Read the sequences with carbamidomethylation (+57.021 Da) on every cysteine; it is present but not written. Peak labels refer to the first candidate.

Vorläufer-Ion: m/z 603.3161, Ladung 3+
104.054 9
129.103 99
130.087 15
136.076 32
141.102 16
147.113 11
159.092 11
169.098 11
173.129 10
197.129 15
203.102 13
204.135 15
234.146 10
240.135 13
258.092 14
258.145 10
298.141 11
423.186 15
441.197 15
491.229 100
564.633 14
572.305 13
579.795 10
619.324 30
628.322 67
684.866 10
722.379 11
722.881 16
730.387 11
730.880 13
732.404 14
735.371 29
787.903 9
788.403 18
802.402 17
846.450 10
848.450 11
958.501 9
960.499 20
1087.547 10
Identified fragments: 147.113 -> y1, 234.146 -> y2, 491.229 -> y4, 619.324 -> y5, 732.404 -> y6, 846.450 -> y7, 960.499 -> y8, 258.145 -> b2, 572.305 -> b6, 735.371 -> b7, 848.450 -> b8, 787.903 -> b14++, 129.103 -> y1-H2O, 130.087 -> y1-NH3, 240.135 -> b2-H2O, 258.092 -> internal PC, 136.076 -> immonium Y
Ranking: {"KESLGGYLNNLKPCSK": 0.99}
Mods: only the fixed ones; Elemental formula: C78H130N22O25S; Bonds covered: 10 of 15; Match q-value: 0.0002; Protein: Sporulation stage II, protein E (CD630_26850, Q183C1); Species: Clostridioides difficile

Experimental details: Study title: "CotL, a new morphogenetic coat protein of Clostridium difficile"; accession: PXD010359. Sample species: Clostridioides difficile 630. Proteolysis: trypsin. Instrument used: Q Exactive HF. Fragmentation used: HCD.